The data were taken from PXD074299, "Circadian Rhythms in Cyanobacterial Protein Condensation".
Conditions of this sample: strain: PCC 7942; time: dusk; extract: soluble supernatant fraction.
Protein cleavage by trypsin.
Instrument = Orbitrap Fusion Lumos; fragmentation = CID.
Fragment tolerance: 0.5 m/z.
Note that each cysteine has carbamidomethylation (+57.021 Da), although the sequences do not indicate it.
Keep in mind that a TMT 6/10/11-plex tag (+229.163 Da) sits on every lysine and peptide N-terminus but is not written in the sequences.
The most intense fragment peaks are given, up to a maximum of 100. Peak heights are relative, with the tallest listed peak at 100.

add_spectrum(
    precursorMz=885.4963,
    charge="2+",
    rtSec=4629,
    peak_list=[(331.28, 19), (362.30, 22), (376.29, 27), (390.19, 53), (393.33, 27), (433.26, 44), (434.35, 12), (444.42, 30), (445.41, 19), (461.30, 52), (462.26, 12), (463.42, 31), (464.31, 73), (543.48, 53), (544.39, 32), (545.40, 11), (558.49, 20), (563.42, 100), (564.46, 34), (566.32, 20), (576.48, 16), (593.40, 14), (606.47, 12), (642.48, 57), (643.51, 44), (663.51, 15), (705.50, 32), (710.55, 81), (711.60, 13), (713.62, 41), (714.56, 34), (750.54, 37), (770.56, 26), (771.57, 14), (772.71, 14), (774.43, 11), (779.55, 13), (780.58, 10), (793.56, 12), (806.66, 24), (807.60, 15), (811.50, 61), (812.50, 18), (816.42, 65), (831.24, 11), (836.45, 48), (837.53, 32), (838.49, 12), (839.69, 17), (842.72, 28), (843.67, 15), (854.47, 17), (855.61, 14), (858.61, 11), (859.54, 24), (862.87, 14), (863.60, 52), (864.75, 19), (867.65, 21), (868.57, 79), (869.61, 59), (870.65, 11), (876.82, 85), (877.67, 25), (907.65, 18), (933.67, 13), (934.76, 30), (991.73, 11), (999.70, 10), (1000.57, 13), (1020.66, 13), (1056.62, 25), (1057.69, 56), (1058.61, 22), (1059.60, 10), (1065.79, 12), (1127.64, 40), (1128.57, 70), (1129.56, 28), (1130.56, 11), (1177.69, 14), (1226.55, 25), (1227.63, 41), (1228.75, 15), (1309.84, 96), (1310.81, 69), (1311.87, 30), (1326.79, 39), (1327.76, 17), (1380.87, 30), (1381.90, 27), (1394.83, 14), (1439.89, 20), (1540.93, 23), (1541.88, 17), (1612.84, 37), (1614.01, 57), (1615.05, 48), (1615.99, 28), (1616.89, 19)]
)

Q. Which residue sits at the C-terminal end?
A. Lysine [K].

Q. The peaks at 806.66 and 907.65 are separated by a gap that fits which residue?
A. gap=100.99; residue=threonine (T); residue mass=101.05

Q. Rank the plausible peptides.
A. CAPFTTLSSLSK
Match confidence: 0.99

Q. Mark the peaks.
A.
y10: 1309.84
precursor-H2O 2+: 876.82
y10 iso1: 1310.81
b1: 390.19
y6: 863.60
b2: 461.30
a2: 433.26
y5: 750.54
b4: 705.50
y2: 463.42
y11: 1380.87
y11 iso1: 1381.90
y1: 376.29
b5: 806.66
a1: 362.30
b3 or y3-H2O: 558.49
y6 iso1: 864.75
b6: 907.65
y3: 576.48
b5 iso1: 807.60
y4: 663.51
b11: 1394.83
b7: 1020.66
y8: 1065.79
b2 iso1: 462.26